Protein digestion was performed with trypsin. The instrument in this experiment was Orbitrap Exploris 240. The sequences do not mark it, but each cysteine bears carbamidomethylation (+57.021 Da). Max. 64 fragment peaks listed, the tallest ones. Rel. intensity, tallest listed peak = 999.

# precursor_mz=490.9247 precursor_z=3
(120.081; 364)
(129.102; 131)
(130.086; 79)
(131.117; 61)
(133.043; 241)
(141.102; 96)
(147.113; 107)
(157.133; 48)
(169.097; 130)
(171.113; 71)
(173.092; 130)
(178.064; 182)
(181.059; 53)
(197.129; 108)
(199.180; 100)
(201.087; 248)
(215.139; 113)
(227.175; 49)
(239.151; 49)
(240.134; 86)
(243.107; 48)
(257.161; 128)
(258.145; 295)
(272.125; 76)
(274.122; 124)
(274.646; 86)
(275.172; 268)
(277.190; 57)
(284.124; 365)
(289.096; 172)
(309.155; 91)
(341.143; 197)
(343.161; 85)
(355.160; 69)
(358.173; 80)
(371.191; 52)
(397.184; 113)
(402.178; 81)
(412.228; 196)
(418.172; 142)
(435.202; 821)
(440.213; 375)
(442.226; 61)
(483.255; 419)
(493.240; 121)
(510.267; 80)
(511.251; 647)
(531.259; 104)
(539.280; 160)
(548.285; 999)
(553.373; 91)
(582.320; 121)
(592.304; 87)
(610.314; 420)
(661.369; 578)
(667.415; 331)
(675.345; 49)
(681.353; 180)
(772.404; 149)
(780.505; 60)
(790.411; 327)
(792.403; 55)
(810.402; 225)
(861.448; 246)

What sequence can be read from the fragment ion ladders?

Precursor neutral mass is 1469.752 Da (m/z 490.9247, charge state 3+).

y ions: C-terminus first, starting mass water plus a proton (19.018):
y1 147.113: +128.095 = K
y2 275.172: +128.059 = Q
y3 435.202: +160.030 = C(+57.02)
y4 548.285: +113.083 = L/I
y5 661.369: +113.084 = L/I
y6 790.411: +129.042 = E
y7 861.448: +71.037 = A
Delta mass, final y ion to intact peptide (MH+): 609.31 = a gap that this step does not resolve

Series: b; read from: N-terminus; start: a proton (1.007):
b2 169.097: +168.090 = a gap that may be A + P (this step gives no order)
b3 240.134: +71.037 = A
b4 355.160: +115.026 = maybe D
b 511.251: +156.091 = a gap that may be R, or G + V (this step gives no order)
b 610.314: +99.063 = V
b 681.353: +71.039 = A
b 810.402: +129.049 = E

So far the sequence reads [168.090]A[115.026][156.091]VAELLCQK, with masses in place of the unread parts. Leu and Ile weigh the same, so both are written L.

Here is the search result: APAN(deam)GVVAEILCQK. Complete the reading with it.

The gap of 168.090 is AP, calculated 168.090.
The gap of 115.026 is N(deam), calculated 115.027.
The gap of 156.091 is GV, calculated 156.090.
Its calculated mass is 1469.755 Da, and the precursor gives 1469.752.

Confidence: secure, 98%
Fragment assignments: {"129.102": "y1-H2O", "130.086": "y1-NH3", "133.043": "immonium C(cam)", "141.102": "a2", "147.113": "y1", "169.097": "b2", "171.113": "int VA", "173.092": "int AE-CO", "199.180": "int IL-CO", "201.087": "int AE", "227.175": "int IL", "240.134": "b3", "257.161": "y2-H2O", "258.145": "y2-NH3", "272.125": "int N(deam)GV", "274.122": "int LC", "274.646": "y4^2", "275.172": "y2", "284.124": "int PAN(deam)", "289.096": "int CQ", "341.143": "int PAN(deam)G", "343.161": "int AN(deam)GV", "355.160": "b4", "371.191": "int N(deam)GVV", "402.178": "int LCQ", "418.172": "y3-NH3", "435.202": "y3", "440.213": "int PAN(deam)GV", "483.255": "a6", "493.240": "b6-H2O", "511.251": "b6", "531.259": "y4-NH3", "539.280": "int PAN(deam)GVV", "548.285": "y4", "582.320": "a7", "592.304": "b7-H2O", "610.314": "b7", "661.369": "y5", "681.353": "b8", "772.404": "y6-H2O", "790.411": "y6", "810.402": "b9", "861.448": "y7"}